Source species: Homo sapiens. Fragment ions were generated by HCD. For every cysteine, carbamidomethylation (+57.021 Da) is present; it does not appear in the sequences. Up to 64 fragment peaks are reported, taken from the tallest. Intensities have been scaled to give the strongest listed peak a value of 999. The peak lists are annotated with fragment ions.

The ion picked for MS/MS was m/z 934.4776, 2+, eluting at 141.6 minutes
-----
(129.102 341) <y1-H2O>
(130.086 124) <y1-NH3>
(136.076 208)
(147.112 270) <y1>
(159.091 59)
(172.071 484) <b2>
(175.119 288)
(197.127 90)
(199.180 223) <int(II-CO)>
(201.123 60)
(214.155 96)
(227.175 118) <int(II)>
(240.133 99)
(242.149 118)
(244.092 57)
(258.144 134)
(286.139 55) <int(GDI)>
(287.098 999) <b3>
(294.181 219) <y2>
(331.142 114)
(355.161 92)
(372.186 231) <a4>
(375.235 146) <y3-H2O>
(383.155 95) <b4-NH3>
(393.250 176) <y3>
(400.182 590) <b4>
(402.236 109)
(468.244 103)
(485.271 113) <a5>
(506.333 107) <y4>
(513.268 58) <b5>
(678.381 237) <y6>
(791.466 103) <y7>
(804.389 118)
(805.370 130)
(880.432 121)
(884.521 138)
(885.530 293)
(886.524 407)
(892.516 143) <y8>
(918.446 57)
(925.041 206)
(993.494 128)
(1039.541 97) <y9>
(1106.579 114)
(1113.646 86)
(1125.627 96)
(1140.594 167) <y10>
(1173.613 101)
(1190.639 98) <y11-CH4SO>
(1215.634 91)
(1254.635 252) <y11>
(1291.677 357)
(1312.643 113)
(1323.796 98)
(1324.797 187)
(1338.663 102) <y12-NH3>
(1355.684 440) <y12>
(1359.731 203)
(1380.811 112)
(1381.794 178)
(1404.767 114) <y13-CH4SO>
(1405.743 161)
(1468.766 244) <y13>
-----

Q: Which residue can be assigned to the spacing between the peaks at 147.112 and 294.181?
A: Between the peaks lies a gap of 147.069, matching phenylalanine (F), for which the residue mass is 147.068.

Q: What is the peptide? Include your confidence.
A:
1) NGDIITNTM[+15.9949]TLGDIVFK [0.99]

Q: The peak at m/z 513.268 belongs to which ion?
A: The ion b5 gives the peak at m/z 513.268; it corresponds to the first 5 residues (NGDII), charge 1+.

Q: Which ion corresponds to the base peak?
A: The ion at m/z 287.098 is b3, corresponding to the first 3 residues (NGD), charge 1+.

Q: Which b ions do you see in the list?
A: b2, b3, b4 and b5.